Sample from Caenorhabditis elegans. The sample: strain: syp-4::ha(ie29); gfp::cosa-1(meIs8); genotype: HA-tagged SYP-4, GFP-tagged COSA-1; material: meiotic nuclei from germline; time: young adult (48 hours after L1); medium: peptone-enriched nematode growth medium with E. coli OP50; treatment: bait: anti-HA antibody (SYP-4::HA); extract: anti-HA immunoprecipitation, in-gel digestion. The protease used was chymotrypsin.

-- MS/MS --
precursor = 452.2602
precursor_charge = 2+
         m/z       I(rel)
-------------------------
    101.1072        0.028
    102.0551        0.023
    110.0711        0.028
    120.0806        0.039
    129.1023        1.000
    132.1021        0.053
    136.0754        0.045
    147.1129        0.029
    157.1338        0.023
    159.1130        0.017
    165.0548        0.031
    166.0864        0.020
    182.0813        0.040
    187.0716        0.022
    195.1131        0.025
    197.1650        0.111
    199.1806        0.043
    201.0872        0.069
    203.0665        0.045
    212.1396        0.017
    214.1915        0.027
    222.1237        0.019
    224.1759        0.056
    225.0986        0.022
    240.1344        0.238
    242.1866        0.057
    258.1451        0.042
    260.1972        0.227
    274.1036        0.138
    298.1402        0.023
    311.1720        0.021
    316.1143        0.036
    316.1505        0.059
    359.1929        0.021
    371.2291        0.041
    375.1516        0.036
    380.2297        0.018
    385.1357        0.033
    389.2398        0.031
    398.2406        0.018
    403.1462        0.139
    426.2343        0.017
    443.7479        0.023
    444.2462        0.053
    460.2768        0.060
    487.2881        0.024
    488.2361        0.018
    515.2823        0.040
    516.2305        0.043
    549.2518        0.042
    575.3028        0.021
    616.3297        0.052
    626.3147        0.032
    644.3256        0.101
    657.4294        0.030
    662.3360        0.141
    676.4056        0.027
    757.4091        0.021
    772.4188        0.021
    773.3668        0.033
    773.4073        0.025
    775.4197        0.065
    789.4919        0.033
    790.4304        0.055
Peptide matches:
1. KLSDAEKL: high, 99%
Modified residues: none
Elemental formula: C39H70N10O14
Monoisotopic mass: 902.5073 Da
Intensity explained: 41%
Cleavages seen: 7 of 7
Source protein: Ribonuclease P protein subunit p30 (CELE_H35B03.2, V6CJB4)
Taxon: Caenorhabditis elegans
Observed mass: 902.506 Da
Residues whose order the peaks leave open: none
Fragment assignments: 101.1072 (a(1)+), 102.0551 (imm(E)), 132.1021 (y(1)+), 214.1915 (a(2)+), 224.1759 (b(2)-H2O+), 242.1866 (b(2)+), 258.1451 (b(5)++), 260.1972 (y(2)+), 274.1036 (int SDA), 298.1402 (int LSD-H2O), 316.1143 (int DAE), 316.1505 (int LSD), 371.2291 (y(3)-H2O+), 389.2398 (y(3)+), 403.1462 (int SDAE), 426.2343 (b(4)-H2O+), 443.7479 (precursor-NH3++), 444.2462 (b(4)+), 460.2768 (y(4)+), 487.2881 (a(5)+), 515.2823 (b(5)+), 575.3028 (y(5)+), 616.3297 (a(6)+), 626.3147 (b(6)-H2O+), 644.3256 (b(6)+), 662.3360 (y(6)+), 757.4091 (y(7)-H2O+), 772.4188 (b(7)+), 775.4197 (y(7)+)